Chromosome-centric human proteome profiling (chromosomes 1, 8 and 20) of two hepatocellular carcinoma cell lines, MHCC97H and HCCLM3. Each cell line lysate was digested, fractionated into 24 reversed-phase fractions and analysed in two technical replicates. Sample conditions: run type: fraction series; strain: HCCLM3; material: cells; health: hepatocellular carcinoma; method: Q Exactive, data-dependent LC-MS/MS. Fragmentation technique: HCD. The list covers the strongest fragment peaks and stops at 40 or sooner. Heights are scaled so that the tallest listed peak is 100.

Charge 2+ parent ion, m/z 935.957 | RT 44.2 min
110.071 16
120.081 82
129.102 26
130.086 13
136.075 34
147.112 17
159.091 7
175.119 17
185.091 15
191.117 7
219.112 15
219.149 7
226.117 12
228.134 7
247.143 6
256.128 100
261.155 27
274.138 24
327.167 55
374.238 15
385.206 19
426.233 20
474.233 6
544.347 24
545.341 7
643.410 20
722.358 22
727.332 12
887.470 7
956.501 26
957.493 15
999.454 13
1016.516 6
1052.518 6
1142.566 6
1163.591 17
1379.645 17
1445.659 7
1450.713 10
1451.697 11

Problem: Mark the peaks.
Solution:
mz,ion
147.112,y1 +K
261.155,y2 +N
374.238,y3 +L
544.347,y5 +GL
643.410,y6 +V
887.470,y8 +ED
1016.516,y9 +E
1163.591,y10 +F
1379.645,y12 +SE
1450.713,y13 +A
274.138,b3 +SSV
129.102,y1-H2O
130.086,y1-NH3
256.128,b3-H2O
474.233,b5-H2O
191.117,int FA-CO
219.112,int FA
219.149,int VF-CO
228.134,int LN
247.143,int VF
385.206,int DVGL
120.081,immonium F

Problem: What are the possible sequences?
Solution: SSVFASEFEEDVGLLNK 0.99